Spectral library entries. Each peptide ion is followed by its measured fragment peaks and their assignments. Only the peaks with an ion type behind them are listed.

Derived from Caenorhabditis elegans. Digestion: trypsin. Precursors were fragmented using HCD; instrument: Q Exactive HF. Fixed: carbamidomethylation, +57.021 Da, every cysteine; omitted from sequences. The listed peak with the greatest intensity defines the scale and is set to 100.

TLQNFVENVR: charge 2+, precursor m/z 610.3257
<pre>
- 86.0965, int 100 (imm(L/I))
- 101.0709, int 47 (imm(Q))
- 102.0551, int 7 (imm(E))
- 120.0810, int 27 (imm(F))
- 158.0926, int 6 (y1-NH3)
- 175.1189, int 46 (y1)
- 187.1443, int 86 (a2)
- 215.1385, int 18 (b2)
- 243.1099, int 8 (int QN)
- 388.2298, int 8 (y3)
- 494.2551, int 20 (y8-H2O++)
- 517.2715, int 30 (y4)
- 601.8127, int 51 (p-NH3++)
- 616.3402, int 33 (y5)
- 763.4061, int 20 (y6)
- 877.4542, int 39 (y7)
- 1005.5075, int 30 (y8)
</pre>
Reliability: 0.99

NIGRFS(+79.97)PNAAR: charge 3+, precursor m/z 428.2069
<pre>
- 112.0871, int 4 (imm(R-NH3))
- 120.0810, int 6 (imm(F))
- 175.1183, int 27 (y1)
- 200.1397, int 93 (a2)
- 246.1554, int 16 (y2)
- 264.6469, int 5 (y5++)
- 317.1926, int 27 (y3)
- 414.2086, int 8 (y4-NH3)
- 431.2318, int 17 (y4)
- 479.2550, int 100 (y9-H3PO4++)
- 528.2894, int 26 (y5)
- 535.7955, int 8 (y10-H3PO4++)
</pre>
Reliability: 0.99

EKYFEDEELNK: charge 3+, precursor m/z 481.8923
<pre>
- 102.0551, int 100 (a1)
- 120.0811, int 86 (imm(F))
- 129.1024, int 95 (y1-H2O)
- 130.0866, int 13 (y1-NH3)
- 136.0757, int 38 (imm(Y))
- 147.1130, int 27 (y1)
- 240.1343, int 25 (b2-H2O)
- 261.1557, int 53 (y2)
- 374.1214, int 12 (int EDE)
- 374.2388, int 31 (y3)
- 403.1986, int 16 (b3-H2O)
- 485.2761, int 11 (y4-H2O)
- 503.2816, int 32 (y4)
- 550.2682, int 29 (b4-H2O)
- 747.3456, int 14 (y6)
</pre>
Reliability: 0.99

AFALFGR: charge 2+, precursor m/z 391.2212
<pre>
- 86.0966, int 78 (imm(L/I))
- 120.0808, int 100 (imm(F))
- 175.1187, int 19 (y1)
- 191.1180, int 92 (a2)
- 219.1125, int 37 (b2)
- 290.1501, int 11 (b3)
- 362.1827, int 11 (y3-NH3)
- 379.2083, int 23 (y3)
- 492.2926, int 23 (y4)
- 563.3303, int 67 (y5)
</pre>
Reliability: 0.99